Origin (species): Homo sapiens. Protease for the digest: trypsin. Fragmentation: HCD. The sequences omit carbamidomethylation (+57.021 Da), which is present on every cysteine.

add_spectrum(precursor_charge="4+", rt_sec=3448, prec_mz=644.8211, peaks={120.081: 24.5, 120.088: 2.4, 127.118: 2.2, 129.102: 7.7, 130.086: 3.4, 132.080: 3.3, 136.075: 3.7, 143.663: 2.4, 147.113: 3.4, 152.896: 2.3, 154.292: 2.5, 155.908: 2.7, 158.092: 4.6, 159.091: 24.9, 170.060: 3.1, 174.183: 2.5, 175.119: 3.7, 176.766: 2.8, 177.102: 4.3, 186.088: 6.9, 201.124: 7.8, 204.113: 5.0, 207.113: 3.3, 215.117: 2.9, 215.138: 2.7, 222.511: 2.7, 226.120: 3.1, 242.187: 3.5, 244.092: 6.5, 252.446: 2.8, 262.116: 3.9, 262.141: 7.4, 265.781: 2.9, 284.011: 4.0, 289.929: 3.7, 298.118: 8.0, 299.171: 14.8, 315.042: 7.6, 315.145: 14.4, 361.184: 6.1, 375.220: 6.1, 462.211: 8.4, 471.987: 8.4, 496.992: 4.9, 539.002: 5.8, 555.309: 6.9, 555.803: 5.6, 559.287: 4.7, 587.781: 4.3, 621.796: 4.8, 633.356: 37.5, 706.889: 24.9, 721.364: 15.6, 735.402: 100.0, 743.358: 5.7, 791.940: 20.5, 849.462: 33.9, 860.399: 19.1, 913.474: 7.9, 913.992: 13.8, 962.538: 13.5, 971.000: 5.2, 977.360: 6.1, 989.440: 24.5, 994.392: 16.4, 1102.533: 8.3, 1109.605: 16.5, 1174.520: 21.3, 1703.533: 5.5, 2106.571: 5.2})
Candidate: WQFSSDGADIGFGVFLKTKMGER (confident, 99%)
Mods: none
Chemical formula: C117H174N30O34S
Precursor mass error: +0.9 ppm
Explained intensity: 60%
Cleavages seen: 14 of 22
Protein: SEC14-like protein 3 (SEC14L3, Q9UDX4)
Location: 305-327
Measured neutral mass: 2575.255 Da
Order taken from the database: W1-Q2, G7-D9, G13-V14, T18-M20, G21-E22
Fragment matches: 735.402 y13^2+, 633.356 y11^2+, 849.462 y7, 159.091 immonium W, 706.889 y12^2+, 120.081 immonium F, 791.940 y14^2+, 1109.605 y9, 994.392 b9, 721.364 y6, 315.145 b2, 962.538 y8, 462.211 b3, 298.118 b2-NH3, 913.474 y17^2+, 555.309 y9^2+, 244.092 internal DGA, 361.184 y3, 977.360 b9-NH3, 971.000 y18^2+, 158.092 y1-NH3, 262.116 internal GFG, 175.119 y1, 242.187 internal LK